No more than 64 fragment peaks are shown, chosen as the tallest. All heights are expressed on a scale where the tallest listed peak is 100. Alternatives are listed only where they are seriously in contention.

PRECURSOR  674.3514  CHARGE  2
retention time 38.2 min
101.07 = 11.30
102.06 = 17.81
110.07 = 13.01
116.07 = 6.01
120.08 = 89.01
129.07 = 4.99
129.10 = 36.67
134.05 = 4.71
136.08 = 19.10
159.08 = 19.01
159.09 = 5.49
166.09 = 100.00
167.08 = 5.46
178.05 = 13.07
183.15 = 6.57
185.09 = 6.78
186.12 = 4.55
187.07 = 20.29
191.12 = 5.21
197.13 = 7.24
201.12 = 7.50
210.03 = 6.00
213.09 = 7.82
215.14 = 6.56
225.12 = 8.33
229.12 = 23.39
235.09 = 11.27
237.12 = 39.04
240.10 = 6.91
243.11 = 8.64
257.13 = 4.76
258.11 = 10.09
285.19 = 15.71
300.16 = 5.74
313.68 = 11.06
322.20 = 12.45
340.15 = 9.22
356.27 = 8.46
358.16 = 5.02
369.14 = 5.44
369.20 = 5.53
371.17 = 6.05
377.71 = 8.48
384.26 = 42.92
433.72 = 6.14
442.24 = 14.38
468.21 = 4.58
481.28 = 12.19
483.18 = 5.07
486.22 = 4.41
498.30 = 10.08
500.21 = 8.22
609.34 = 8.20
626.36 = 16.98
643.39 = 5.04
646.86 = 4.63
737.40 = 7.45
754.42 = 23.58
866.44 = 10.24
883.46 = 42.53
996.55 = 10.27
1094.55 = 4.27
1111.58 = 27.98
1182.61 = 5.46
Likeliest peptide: KGVVNQQELDAF
How sure: confident, 99%
PTMs: none
Molecular formula: C59H94N16O20
Theoretical neutral mass: 1346.6830 Da
Mass error: +3.9 ppm
Explained intensity: 77%
Cleavages seen: 10 of 11
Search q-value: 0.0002
Observed mass: 1346.688 Da
Residues whose order the peaks leave open: K1-G2
Peaks accounted for: 166.09 y(1), 237.12 y(2), 186.12 b(2), 285.19 b(3), 384.26 b(4), 498.30 b(5), 626.36 b(6), 313.68 b(6)^2, 754.42 b(7), 377.71 b(7)^2, 883.46 b(8), 442.24 b(8)^2, 996.55 b(9), 1111.58 b(10), 1182.61 b(11), 481.28 b(5)-17, 609.34 b(6)-17, 737.40 b(7)-17, 369.20 b(7)-17^2, 866.44 b(8)-17, 433.72 b(8)-17^2, 1094.55 b(10)-17, 356.27 a(4), 159.08 int(DA-28), 187.07 int(DA), 201.12 int(LD-28), 229.12 int(LD), 240.10 int(QE-18), 243.11 int(NQ), 257.13 int(QQ), 258.11 int(QE), 300.16 int(LDA), 340.15 int(ELD-18), 358.16 int(ELD), 371.17 int(NQQ), 486.22 int(QELD), 500.21 int(NQQE), 101.07 imm(Q), 102.06 imm(E), 120.08 imm(F)

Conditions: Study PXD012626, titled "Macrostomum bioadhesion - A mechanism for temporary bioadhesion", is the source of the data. Derived from Macrostomum lignano. Sample details: strain: DV1; material: tail tissue; extract: deglycosylated. Digest: Lys-N. MS instrument: Q Exactive | fragmentation: HCD.